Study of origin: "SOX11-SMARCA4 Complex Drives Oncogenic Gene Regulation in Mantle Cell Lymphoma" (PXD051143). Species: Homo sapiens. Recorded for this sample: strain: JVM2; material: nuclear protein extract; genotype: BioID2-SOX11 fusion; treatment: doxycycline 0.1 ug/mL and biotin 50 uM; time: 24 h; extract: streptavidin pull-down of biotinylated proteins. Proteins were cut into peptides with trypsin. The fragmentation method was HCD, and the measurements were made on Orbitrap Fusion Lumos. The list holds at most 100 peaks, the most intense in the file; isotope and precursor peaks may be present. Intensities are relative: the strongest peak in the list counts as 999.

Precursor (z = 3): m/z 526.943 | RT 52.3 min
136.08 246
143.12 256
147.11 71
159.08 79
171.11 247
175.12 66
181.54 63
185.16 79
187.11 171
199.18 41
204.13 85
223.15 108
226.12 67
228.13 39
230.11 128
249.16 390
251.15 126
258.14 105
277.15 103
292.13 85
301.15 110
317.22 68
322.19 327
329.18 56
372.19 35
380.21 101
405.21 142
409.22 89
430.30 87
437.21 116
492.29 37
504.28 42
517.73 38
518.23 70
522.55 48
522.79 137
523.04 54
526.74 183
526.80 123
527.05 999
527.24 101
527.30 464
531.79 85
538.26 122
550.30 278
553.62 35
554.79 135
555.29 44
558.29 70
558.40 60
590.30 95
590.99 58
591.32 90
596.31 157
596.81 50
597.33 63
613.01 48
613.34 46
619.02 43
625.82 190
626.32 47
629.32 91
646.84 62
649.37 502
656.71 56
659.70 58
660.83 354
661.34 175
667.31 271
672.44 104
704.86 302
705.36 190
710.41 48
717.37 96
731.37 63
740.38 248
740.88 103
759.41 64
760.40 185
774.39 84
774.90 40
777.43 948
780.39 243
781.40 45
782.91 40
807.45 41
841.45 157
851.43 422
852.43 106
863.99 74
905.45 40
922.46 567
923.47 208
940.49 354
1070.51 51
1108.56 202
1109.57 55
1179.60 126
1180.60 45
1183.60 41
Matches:
1. VASAAAK[Carboxymethyl]AALEEFSR (favoured, 75%)
Interpreted peaks: a2 at 143.12, b2 at 171.11, y1 at 175.12, internal-ASA at 230.11, b3 at 258.14, internal-ASAA at 301.15, b4 at 329.18, y3 at 409.22, y4 at 538.26, y9++ at 554.79, y9++ isotope at 555.29, y10++ at 590.30, y11++ at 625.82, y11++ isotope at 626.32, y5 at 667.31, y13++ at 704.86, y13++ isotope at 705.36, y14-H2O++ at 731.37, y14++ at 740.38, y14++ isotope at 740.88, y6 at 780.39, y6 isotope at 781.40, y7 at 851.43, y7 isotope at 852.43, y8 at 922.46, y8 isotope at 923.47, y9 at 1108.56, y9 isotope at 1109.57, y10 at 1179.60, y10 isotope at 1180.60